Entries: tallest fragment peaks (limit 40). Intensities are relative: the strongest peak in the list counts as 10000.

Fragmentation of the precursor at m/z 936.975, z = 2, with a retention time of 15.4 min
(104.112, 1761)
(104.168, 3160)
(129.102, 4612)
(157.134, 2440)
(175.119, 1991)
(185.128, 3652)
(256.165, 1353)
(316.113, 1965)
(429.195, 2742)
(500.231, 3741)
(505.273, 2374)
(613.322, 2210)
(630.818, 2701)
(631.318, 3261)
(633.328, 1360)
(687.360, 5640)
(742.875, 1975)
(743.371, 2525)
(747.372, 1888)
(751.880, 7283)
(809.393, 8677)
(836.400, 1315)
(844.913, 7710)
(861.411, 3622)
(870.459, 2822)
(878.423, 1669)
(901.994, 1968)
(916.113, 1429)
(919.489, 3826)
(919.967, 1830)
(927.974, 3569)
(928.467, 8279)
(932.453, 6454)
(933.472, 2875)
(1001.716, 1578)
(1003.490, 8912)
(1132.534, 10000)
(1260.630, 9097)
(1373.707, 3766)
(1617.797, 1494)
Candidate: ALAN(deam)EIKEAANNQGSSVR (0.98)
Mods: deamidation on N4; Formula: C76H129N25O30; Share of listed intensity explained: 82%; Bonds covered: 13 of 17; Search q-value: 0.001; Species: Akkermansia muciniphila; Measured neutral mass: 1871.935 Da
Fragment matches:
a2	157.134
y1	175.119
b2	185.128
b3	256.165
int. AN(deam)E	316.113
int. LAN(deam)E	429.195
b5	500.231
y5	505.273
b6	613.322
y12²⁺	630.818
y12²⁺+i	631.318
y6	633.328
y13²⁺	687.360
y14-H2O²⁺	742.875
y14-NH3²⁺	743.371
y7	747.372
y14²⁺	751.880
y15²⁺	809.393
y16-NH3²⁺	836.400
y16²⁺	844.913
y8	861.411
b8	870.459
p-H2O²⁺	927.974
p-NH3²⁺	928.467
y9	932.453
y10	1003.490
y11	1132.534
y12	1260.630
y13	1373.707

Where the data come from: Sampled organism(s): Akkermansia muciniphila ATCC BAA-835. Conditions of this sample: strain: MucT (ATCC BAA-835); material: cells; medium: basal medium; treatment: vehicle control; time: 21 h. enzyme=trypsin. Instrument = Orbitrap Exploris 480; fragmentation = HCD.